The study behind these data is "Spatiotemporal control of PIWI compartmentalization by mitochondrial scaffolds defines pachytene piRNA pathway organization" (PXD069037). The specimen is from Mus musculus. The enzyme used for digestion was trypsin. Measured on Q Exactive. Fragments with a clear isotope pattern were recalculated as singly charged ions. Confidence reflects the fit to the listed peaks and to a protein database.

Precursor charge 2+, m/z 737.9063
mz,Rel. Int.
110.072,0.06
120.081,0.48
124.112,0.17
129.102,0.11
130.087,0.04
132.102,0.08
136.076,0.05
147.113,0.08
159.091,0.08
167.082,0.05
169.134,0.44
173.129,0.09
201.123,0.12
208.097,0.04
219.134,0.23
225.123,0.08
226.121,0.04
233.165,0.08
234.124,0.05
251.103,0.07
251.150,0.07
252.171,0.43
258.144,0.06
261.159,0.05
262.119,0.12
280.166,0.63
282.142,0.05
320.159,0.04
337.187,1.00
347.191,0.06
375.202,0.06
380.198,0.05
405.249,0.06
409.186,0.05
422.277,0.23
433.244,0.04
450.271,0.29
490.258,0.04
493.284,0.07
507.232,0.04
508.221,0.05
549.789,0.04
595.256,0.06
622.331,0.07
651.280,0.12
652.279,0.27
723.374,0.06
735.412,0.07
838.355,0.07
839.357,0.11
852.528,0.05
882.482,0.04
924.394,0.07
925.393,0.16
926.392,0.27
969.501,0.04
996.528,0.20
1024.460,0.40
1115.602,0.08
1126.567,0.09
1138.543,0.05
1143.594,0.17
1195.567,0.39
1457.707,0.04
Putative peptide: NKHLEIFNFLSL (99%)
Molecular formula: C70H107N17O18 | Error: +0.0 ppm | Matched intensity: 23% | Cleavages seen: 9 of 11 | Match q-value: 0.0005 | Protein match: Ankyrin repeat, SAM and basic leucine zipper domain-containing protein 1 (Asz1, Q8VD46) | Protein positions: 225-236 | Termini: one end was not made by the enzyme | Residues whose order the peaks leave open: N1-H3
Fragment assignments: y1 at 132.102, y2 at 219.134, b3 at 380.198, b4 at 493.284, b5 at 622.331, b6 at 735.412, b7 at 882.482, b8 at 996.528, b9 at 1143.594, y2-H2O at 201.123, y6-NH3 at 723.374, b2-NH3 at 226.121, b8-NH3²⁺ at 490.258, b9-NH3 at 1126.567, a9 at 1115.602, internal IFN at 375.202, internal FNF at 409.186, immonium H at 110.072, immonium F at 120.081